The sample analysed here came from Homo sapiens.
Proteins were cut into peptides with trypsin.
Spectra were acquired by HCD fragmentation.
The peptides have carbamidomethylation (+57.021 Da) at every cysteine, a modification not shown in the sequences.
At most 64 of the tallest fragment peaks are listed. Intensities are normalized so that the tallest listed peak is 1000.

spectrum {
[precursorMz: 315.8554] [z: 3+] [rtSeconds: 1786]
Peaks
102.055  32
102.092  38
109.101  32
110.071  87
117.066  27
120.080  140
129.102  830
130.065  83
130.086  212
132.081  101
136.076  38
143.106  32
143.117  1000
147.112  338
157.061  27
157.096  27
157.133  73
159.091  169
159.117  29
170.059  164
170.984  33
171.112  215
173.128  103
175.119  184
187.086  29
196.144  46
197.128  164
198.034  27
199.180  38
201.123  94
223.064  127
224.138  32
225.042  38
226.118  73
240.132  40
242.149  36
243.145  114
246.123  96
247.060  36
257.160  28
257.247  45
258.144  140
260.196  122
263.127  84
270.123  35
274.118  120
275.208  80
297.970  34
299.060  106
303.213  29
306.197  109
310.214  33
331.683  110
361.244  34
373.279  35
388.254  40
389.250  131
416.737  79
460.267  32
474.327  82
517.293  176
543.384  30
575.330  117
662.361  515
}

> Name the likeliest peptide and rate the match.
IGISWNKK
Probability: 99%

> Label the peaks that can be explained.
143.12 [a2] | 129.10 [y1-H2O] | 662.36 [y5] | 147.11 [y1] | 171.11 [b2] | 130.09 [y1-NH3] | 159.09 [W immonium] | 258.14 [internal-GIS] | 389.25 [y3] | 274.12 [internal-SW] | 575.33 [y4] | 243.15 [internal-NK] | 331.68 [y5++] | 173.13 [internal-IS-CO] | 246.12 [internal-SW-CO] | 201.12 [internal-IS] | 275.21 [y2] | 416.74 [y7++] | 240.13 [internal-GIS-H2O]

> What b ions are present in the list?
b2.